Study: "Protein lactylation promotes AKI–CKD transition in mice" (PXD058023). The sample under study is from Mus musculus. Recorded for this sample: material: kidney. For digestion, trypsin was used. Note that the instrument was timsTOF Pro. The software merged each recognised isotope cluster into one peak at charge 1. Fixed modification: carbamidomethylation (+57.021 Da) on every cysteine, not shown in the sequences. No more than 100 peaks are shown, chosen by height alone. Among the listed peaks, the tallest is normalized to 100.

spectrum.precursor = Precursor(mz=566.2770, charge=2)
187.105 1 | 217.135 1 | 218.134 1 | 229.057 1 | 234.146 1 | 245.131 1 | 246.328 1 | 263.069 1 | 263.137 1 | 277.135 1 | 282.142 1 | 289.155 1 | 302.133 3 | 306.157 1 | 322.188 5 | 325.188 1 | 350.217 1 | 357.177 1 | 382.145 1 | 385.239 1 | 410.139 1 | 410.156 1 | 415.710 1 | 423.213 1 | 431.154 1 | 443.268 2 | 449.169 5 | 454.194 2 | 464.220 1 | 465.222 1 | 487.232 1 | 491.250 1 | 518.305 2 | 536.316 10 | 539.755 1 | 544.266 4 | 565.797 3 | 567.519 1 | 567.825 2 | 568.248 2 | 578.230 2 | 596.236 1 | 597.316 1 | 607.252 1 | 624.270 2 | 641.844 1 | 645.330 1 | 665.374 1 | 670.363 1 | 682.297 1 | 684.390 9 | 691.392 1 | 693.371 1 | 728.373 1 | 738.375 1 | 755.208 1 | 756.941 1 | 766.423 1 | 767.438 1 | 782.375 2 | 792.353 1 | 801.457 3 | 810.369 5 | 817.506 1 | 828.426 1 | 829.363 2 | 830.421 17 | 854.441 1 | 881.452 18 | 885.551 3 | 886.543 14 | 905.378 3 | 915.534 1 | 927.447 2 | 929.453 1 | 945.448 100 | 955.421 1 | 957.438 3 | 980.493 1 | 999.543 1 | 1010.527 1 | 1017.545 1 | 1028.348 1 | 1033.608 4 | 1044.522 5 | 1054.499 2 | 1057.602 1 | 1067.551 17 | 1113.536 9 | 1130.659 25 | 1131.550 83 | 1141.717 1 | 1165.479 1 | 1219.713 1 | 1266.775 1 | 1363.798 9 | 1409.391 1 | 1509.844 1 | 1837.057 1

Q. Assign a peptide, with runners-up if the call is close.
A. SVDM[Oxidation]FK[hydroxyisobutyryl]FR
How sure: highly likely, 90%

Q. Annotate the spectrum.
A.
  187.105 b2
  302.133 b3
  322.188 y2
  410.139 internal DM[Oxidation]F
  415.710 y5^2
  431.154 b4-H2O
  449.169 b4
  464.220 y6-H2O^2
  518.305 y3-H2O
  536.316 y3
  578.230 b5-H2O
  596.236 b5
  624.270 internal DM[Oxidation]FK[hydroxyisobutyryl]
  665.374 y4-H2O
  766.423 y5-CH4SO
  782.375 a6
  792.353 b6-H2O
  810.369 b6
  830.421 y5
  881.452 y6-CH4SO
  927.447 y6-H2O
  945.448 y6
  957.438 b7
  1044.522 y7
  1131.550 p

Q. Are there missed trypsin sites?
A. It has none.